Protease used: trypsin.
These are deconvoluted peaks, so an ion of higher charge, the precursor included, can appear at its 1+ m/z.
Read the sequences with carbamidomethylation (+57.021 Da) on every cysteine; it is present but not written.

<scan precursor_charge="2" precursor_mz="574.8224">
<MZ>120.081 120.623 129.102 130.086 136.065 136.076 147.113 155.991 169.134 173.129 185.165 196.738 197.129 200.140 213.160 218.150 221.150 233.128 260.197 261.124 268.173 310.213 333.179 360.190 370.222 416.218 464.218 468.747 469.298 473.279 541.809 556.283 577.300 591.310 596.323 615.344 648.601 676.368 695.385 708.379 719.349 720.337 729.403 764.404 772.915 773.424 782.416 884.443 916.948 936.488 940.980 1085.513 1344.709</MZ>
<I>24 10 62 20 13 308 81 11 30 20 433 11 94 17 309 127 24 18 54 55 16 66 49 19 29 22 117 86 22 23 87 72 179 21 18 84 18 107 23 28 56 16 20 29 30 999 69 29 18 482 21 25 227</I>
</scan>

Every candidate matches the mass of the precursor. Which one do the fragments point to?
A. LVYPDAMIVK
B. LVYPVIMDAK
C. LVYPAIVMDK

The answer is B.

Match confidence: 99%
Annotated peaks: 129.102 = y1-H2O | 130.086 = y1-NH3 | 136.076 = imm Y | 147.113 = y1 | 169.134 = internal-PV-CO | 185.165 = a2 | 197.129 = internal-PV | 200.140 = y2-H2O | 213.160 = b2 | 218.150 = y2 | 233.128 = internal-YP-CO | 261.124 = internal-YP | 310.213 = internal-PVI | 333.179 = y3 | 360.190 = internal-VYP | 464.218 = y4 | 468.747 = y8++ | 473.279 = b4 | 556.283 = internal-PVIMD | 577.300 = y5 | 676.368 = y6 | 773.424 = y7 | 936.488 = y8